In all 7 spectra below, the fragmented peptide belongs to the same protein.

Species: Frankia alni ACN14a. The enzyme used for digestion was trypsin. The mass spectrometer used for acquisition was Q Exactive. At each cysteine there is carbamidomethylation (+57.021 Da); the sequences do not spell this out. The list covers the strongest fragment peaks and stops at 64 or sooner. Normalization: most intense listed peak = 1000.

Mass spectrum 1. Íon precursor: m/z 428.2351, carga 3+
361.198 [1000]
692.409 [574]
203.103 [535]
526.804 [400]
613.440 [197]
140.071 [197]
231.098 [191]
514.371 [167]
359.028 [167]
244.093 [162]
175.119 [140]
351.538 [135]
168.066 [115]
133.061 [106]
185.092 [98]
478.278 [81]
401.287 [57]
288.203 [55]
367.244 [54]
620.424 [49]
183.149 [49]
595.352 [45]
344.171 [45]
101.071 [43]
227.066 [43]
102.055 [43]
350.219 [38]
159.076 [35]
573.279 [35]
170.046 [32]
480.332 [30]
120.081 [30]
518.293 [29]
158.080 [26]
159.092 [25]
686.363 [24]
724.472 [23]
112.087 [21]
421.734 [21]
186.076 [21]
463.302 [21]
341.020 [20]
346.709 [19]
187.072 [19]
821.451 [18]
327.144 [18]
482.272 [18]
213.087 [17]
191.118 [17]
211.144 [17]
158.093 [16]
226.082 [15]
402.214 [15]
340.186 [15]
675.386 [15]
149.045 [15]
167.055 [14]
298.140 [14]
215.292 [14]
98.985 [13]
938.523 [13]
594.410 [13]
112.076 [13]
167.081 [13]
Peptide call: TEPLRLPDWR (99%)
Fragment assignments: 361.20 [y2], 692.41 [b6-H2O], 203.10 [a2], 526.80 [y8++], 231.10 [b2], 175.12 [y1], 351.54 [y8+++], 478.28 [y7++], 367.24 [internal PLR], 183.15 [internal PL-CO], 344.17 [y2-NH3], 102.06 [imm(E)], 573.28 [y4], 480.33 [internal PLRL], 518.29 [y8-NH3++], 159.09 [imm(W)], 686.36 [y5], 112.09 [imm(R-NH3)], 421.73 [y6++], 346.71 [b6-H2O++], 482.27 [internal RLPD], 213.09 [b2-H2O], 211.14 [internal PL], 158.09 [y1-NH3], 340.19 [internal EPL], 938.52 [y7-NH3]

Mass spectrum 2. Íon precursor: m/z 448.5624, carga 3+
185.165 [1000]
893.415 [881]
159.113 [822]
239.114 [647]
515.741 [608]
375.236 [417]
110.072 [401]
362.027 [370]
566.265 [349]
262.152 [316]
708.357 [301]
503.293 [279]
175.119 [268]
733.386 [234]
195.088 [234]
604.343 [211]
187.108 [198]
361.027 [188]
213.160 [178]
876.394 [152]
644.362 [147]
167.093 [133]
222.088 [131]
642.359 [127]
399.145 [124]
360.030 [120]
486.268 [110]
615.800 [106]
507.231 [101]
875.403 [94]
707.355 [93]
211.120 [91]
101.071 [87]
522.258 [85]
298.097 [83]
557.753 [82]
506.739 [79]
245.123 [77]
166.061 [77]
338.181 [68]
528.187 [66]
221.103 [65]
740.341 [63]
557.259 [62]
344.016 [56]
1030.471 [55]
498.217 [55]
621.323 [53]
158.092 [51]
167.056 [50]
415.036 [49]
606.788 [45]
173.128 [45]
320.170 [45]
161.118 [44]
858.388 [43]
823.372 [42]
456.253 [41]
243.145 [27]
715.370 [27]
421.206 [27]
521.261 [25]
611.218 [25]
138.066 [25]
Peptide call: LVTHCETQLSR (99%)
Fragment assignments: 185.17 [a2], 893.42 [y7], 239.11 [internal TH], 515.74 [y8++], 375.24 [y3], 110.07 [imm(H)], 566.27 [y9++], 262.15 [y2], 503.29 [y4], 175.12 [y1], 733.39 [y6], 604.34 [y5], 213.16 [b2], 876.39 [y7-NH3], 399.15 [internal THC], 486.27 [y4-NH3], 615.80 [y10++], 507.23 [y8-NH3++], 875.40 [y7-H2O], 211.12 [internal TH-CO], 101.07 [imm(Q)], 298.10 [internal HC], 557.75 [y9-NH3++], 506.74 [y8-H2O++], 245.12 [y2-NH3], 338.18 [internal VTH], 528.19 [internal THCE], 221.10 [internal TH-H2O], 740.34 [b6], 557.26 [y9-H2O++], 1030.47 [y8], 498.22 [internal VTHC], 158.09 [y1-NH3], 606.79 [y10-H2O++], 320.17 [internal VTH-H2O], 823.37 [b7-H2O], 243.15 [y4-H2O++], 715.37 [y6-H2O]

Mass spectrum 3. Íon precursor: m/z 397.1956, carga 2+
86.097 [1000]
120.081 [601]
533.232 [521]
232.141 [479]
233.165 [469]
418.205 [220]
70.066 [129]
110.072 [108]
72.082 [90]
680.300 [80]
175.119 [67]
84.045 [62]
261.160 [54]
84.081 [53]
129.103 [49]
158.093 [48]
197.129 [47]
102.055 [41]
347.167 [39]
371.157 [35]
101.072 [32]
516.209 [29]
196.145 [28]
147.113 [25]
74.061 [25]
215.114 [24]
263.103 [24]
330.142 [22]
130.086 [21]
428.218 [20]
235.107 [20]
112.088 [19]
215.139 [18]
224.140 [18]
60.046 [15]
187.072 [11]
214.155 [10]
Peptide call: LFDADGR (99%)
Fragment assignments: 86.10 [imm(L/I)], 120.08 [imm(F)], 533.23 [y5], 232.14 [y2], 233.17 [a2], 418.21 [y4], 680.30 [y6], 175.12 [y1], 261.16 [b2], 158.09 [y1-NH3], 347.17 [y3], 516.21 [y5-NH3], 215.11 [y2-NH3], 263.10 [internal FD], 330.14 [y3-NH3], 235.11 [internal FD-CO], 112.09 [imm(R-NH3)], 187.07 [internal DA]

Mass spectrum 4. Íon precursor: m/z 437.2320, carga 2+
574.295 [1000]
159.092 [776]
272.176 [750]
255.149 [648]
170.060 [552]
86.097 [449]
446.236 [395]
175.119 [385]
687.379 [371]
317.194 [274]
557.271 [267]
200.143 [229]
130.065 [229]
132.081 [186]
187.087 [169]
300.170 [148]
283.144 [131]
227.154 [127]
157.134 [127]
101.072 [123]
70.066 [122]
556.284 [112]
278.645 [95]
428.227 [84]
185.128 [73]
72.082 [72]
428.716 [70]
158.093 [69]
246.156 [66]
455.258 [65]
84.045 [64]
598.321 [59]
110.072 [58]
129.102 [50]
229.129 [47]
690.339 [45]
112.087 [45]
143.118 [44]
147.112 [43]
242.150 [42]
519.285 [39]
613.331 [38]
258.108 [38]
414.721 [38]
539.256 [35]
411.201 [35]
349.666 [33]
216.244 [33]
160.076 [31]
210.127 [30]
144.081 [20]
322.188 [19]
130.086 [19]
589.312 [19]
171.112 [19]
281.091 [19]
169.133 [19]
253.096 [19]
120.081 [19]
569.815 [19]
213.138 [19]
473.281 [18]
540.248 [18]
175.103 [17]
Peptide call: WLQEAAR (99%)
Fragment assignments: 574.30 [y5], 159.09 [imm(W)], 272.18 [a2], 86.10 [imm(L/I)], 446.24 [y4], 175.12 [y1], 687.38 [y6], 317.19 [y3], 557.27 [b4], 300.17 [b2], 101.07 [imm(Q)], 556.28 [y5-H2O], 278.65 [y5-H2O++], 428.23 [b3], 428.72 [precursor-NH3++], 158.09 [y1-NH3], 246.16 [y2], 84.05 [imm(E-H2O)], 229.13 [y2-NH3], 112.09 [imm(R-NH3)], 242.15 [internal LQ], 258.11 [internal QE], 539.26 [b4-H2O], 411.20 [b3-NH3], 540.25 [b4-NH3]

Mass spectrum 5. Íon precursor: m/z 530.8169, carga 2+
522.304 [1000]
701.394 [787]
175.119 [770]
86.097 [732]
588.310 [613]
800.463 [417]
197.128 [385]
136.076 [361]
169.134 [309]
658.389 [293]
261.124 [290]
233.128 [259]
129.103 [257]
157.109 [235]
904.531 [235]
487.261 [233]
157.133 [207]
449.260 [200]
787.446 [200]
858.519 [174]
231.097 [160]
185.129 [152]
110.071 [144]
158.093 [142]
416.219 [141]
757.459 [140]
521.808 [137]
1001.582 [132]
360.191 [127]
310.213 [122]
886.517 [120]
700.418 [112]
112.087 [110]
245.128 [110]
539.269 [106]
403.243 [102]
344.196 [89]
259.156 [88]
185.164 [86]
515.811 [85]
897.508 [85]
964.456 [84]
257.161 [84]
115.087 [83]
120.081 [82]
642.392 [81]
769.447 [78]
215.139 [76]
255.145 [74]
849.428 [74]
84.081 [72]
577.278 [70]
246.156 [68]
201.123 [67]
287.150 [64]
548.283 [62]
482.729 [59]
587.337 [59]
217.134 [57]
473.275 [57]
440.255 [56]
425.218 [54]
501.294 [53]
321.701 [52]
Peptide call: RFVPSLSVR (99%)
Fragment assignments: 522.30 [precursor-NH3++], 175.12 [y1], 86.10 [imm(L/I)], 658.39 [y6], 157.11 [y1-H2O], 904.53 [y8], 787.45 [b7], 858.52 [a8], 158.09 [y1-NH3], 757.46 [y7], 521.81 [precursor-H2O++], 886.52 [b8], 700.42 [b6], 112.09 [imm(R-NH3)], 403.24 [b3], 344.20 [y3-NH3], 257.16 [y2-NH3], 120.08 [imm(F)], 769.45 [b7-H2O], 287.15 [b2-NH3], 587.34 [b5]

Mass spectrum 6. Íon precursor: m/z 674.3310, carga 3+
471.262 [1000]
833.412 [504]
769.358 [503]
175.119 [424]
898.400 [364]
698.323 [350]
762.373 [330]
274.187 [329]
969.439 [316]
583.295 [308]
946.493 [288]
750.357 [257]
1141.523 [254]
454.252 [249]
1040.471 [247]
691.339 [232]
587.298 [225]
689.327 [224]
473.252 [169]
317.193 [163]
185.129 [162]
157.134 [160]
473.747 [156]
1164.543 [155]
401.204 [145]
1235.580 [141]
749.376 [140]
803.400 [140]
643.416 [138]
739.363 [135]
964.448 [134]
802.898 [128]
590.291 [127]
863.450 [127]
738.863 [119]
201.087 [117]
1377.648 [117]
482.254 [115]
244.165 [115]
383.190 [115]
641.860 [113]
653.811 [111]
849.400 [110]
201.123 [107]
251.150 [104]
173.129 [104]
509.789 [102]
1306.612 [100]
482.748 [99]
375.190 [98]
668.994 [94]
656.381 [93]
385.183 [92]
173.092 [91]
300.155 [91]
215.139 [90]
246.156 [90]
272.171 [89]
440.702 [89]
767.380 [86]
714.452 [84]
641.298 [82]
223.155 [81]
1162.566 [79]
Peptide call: QPHLQYLTAAEADEHAAR (99%)
Fragment assignments: 769.36 [y7], 175.12 [y1], 898.40 [y8], 698.32 [y6], 969.44 [y9], 583.30 [y5], 750.36 [b6-NH3], 1141.52 [y11], 454.25 [y4], 1040.47 [y10], 587.30 [b5-NH3], 317.19 [y3], 749.38 [b6-H2O], 482.25 [b8-H2O++], 482.75 [b8-NH3++], 375.19 [b6-H2O++], 385.18 [y7++], 246.16 [y2], 440.70 [y8-H2O++], 767.38 [b6]
Probably mixed in: LSGSAGAVAAASLDAHHDVDR (3+), giving 201.12 [b2], 641.30 [y5], 849.40 [y7], 1164.54 [y10], 1235.58 [y11], 1306.61 [y12], 1377.65 [y13]

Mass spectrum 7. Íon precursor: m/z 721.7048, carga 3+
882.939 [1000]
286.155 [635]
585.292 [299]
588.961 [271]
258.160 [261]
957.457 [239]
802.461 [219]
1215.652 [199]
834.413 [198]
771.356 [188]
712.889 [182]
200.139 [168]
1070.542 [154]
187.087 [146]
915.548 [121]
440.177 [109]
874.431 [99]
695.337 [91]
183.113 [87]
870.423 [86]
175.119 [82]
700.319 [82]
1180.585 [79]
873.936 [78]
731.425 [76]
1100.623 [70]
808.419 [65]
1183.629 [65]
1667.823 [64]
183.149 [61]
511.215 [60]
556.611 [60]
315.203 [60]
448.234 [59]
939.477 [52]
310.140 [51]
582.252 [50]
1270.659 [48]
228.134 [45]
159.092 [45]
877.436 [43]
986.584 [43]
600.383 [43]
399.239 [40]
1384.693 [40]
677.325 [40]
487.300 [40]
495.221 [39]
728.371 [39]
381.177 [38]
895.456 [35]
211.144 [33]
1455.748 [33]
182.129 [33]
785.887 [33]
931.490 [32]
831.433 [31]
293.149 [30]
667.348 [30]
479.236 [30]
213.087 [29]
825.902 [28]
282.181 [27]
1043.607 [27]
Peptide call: VWLPPDANSLLSVADHCLR (99%)
Fragment assignments: 882.94 [y16++], 286.16 [b2], 585.29 [y4], 588.96 [y16+++], 258.16 [a2], 957.46 [y8], 834.41 [y15++], 771.36 [y6], 1070.54 [y9], 874.43 [y16-NH3++], 870.42 [y7], 175.12 [y1], 700.32 [y5], 873.94 [y16-H2O++], 1183.63 [y10], 1667.82 [y15], 183.15 [internal LP-CO], 448.23 [y3], 939.48 [y17++], 310.14 [internal PPD], 582.25 [internal PPDANS], 1270.66 [y11], 159.09 [imm(W)], 399.24 [b3], 1384.69 [y12], 495.22 [internal PPDAN], 728.37 [y13++], 381.18 [internal PPDA], 211.14 [internal LP], 1455.75 [y13], 785.89 [y14++], 293.15 [y4++], 479.24 [y8++], 213.09 [internal PD], 825.90 [y15-NH3++]

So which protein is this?
Phosphoketolase (FRAAL3470, Q0RK45).

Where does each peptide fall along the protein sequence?
LFDADGR (359-365), TEPLRLPDWR (393-402), WLQEAAR (525-531), VWLPPDANSLLSVADHCLR (578-596), QPHLQYLTAAEADEHAAR (609-626), RFVPSLSVR (668-676), LVTHCETQLSR (781-791).

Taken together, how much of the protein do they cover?
They cover 10% of the protein, 81 of its 822 residues.